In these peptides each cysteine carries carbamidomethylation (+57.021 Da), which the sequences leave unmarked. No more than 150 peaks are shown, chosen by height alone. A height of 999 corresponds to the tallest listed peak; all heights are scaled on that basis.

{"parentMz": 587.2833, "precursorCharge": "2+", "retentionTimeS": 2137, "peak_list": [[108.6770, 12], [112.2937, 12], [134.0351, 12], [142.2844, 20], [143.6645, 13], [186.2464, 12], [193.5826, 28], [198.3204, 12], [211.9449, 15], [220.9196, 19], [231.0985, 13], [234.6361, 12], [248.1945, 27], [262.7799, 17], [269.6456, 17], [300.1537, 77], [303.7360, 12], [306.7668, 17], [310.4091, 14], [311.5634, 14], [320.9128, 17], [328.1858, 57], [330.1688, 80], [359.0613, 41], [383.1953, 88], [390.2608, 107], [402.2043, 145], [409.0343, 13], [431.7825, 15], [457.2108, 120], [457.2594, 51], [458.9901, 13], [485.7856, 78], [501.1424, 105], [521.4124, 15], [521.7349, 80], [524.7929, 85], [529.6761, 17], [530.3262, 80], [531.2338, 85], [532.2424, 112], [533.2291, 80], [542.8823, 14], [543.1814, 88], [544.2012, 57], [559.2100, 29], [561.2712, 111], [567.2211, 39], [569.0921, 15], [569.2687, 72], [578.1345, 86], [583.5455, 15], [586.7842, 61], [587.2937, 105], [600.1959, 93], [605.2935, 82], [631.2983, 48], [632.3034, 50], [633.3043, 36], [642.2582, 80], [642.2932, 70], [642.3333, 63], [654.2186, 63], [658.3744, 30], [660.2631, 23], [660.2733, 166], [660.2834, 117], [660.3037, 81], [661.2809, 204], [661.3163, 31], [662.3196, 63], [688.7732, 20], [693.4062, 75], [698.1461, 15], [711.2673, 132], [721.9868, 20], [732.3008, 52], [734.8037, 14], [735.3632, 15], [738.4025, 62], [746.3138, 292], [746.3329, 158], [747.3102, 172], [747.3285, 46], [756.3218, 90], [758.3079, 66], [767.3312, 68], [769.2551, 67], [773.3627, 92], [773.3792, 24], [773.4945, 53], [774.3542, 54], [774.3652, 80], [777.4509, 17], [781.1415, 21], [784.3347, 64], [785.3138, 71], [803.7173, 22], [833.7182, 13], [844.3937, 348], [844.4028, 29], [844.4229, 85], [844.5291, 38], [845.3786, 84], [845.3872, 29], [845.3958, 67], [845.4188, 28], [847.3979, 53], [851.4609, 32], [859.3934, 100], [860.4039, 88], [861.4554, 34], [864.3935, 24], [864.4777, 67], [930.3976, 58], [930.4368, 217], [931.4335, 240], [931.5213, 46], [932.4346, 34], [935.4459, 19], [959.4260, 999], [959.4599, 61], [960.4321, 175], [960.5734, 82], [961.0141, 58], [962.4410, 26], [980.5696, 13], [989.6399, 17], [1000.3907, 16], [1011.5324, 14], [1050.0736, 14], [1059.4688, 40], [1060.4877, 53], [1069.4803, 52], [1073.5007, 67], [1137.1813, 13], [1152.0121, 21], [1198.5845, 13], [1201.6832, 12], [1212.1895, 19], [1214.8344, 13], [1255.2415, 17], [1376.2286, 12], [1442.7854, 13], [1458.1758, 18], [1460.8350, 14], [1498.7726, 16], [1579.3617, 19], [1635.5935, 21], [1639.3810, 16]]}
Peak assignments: 300.1537 = int LDA; 330.1688 = b3; 383.1953 = b4-H2O; 531.2338 = y3; 642.2582 = y4-H2O; 660.2733 = y4; 738.4025 = b7-H2O; 756.3218 = y5-NH3; 773.3627 = y5; 844.3937 = y6; 959.4260 = y7; 960.4321 = y7 isotope
Peptide matches: {"TLDAIELY[+79.9663]R": 0.99}
Mods: phosphorylation on Y8 | Formula: C49H81N12O19P | Calculated mass: 1172.5479 Da | Backbone bonds with an ion: 5 of 8 | Protein match: WD repeat-containing protein 35 (WDR35, Q9P2L0) | Position in protein: 930-938 | Organism: Homo sapiens | Precursor neutral mass: 1172.552 Da | Stretches of unproven order: T1-L2, L7-R9

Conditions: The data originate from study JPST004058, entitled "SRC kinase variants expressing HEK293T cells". Sample from Homo sapiens. The sample: strain: HEK293T; material: cell lysate; extract: TiO2 phosphopeptide enrichment. Protease: trypsin.